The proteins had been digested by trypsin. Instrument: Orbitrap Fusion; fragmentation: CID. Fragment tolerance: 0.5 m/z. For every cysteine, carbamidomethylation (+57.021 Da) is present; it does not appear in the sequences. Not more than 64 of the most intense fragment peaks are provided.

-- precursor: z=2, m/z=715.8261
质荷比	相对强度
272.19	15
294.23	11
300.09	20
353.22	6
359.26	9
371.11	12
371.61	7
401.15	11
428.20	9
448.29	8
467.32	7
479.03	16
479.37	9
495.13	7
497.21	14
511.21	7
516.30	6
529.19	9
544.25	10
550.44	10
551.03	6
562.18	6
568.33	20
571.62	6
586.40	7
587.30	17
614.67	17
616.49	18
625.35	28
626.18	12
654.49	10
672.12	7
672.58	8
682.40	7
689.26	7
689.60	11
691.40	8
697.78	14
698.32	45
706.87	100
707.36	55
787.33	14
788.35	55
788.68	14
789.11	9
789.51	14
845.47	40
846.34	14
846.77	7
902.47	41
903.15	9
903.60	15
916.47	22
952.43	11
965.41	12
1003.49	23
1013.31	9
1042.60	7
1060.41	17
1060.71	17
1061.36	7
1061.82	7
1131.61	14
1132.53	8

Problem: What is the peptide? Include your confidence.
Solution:
- SPDAGTGGPPDGQFK - secure, 99%

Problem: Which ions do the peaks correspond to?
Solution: 272.19 a3+; 294.23 y2+; 300.09 b3+; 353.22 b4-H2O+; 371.11 b4+; 428.20 b5+; 479.03 y4+; 511.21 b6-H2O+; 529.19 b6+; 568.33 b7-H2O+; 586.40 b7+; 625.35 b8-H2O+; 626.18 b8-H2O+ isotope; 672.58 y14++; 691.40 y6+; 706.87 parent-H2O++; 788.35 y7+; 845.47 y8+; 846.34 y8+ isotope; 902.47 y9+; 952.43 b11+; 1003.49 y10+; 1042.60 y11-H2O+; 1060.41 y11+; 1131.61 y12+; 1132.53 y12+ isotope